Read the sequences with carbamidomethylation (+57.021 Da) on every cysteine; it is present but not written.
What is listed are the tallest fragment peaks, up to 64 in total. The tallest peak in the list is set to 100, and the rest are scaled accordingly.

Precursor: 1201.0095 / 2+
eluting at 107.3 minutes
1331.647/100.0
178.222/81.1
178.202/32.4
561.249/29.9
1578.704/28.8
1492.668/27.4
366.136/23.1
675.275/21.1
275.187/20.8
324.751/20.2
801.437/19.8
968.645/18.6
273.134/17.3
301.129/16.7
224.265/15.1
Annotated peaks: 561.25 [y4] | 675.28 [y5] | 1331.65 [y11] | 1578.70 [y13]
Proposed peptide: TPDFCAMSCPPSLVYNPCER
Probability: 0.60
Other contenders: none close
Measured neutral mass: 2400.004 Da

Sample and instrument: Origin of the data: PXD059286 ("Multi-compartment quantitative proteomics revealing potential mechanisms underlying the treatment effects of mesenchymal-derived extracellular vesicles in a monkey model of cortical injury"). Sample species: Macaca mulatta. Conditions of this sample: material: depleted plasma; health: cortical injury of primary motor cortex; time: 14 days after injury (before second infusion). Digestion: trypsin. Instrument: Orbitrap Fusion Lumos; fragmentation: HCD.